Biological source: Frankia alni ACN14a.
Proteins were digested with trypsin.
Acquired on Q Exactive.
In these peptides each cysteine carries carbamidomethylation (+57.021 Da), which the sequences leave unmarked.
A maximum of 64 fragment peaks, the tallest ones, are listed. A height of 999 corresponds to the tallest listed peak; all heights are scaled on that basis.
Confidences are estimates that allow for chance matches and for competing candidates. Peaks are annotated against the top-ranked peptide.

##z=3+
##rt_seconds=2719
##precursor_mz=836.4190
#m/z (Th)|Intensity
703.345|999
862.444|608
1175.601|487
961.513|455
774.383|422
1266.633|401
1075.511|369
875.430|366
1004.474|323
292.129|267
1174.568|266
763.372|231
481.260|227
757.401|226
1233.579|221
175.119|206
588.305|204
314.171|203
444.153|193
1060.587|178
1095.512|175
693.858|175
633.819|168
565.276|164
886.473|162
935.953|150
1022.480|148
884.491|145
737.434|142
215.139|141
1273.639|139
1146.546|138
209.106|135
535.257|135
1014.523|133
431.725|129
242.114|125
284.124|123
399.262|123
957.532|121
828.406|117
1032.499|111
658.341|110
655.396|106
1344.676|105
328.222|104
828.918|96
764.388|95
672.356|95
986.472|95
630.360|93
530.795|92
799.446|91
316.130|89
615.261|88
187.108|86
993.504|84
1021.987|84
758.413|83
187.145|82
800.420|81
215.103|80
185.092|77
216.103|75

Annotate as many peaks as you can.
535.257,y4
703.345,y6
774.383,y7
875.430,y8
1004.474,y9
1075.511,y10
1146.546,y11
1233.579,y12
763.372,b8
862.444,b9
431.725,b9²⁺
961.513,b10
481.260,b10²⁺
1060.587,b11
530.795,b11²⁺
1175.601,b12
588.305,b12²⁺
986.472,y9-H2O
672.356,b14-H2O²⁺
187.108,internal VS
215.103,internal VD
314.171,internal VVD
444.153,internal PACD

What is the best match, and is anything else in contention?
1) VTHPDGGVVVVDVSAAETAPACDLK: very strong

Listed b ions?
b8, b9, b10, b11 and b12.

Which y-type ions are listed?
y4, y6, y7, y8, y9, y10, y11 and y12.

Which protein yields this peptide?
Uncharacterized protein (FRAAL0222, Q0RU44), residues 391 to 415.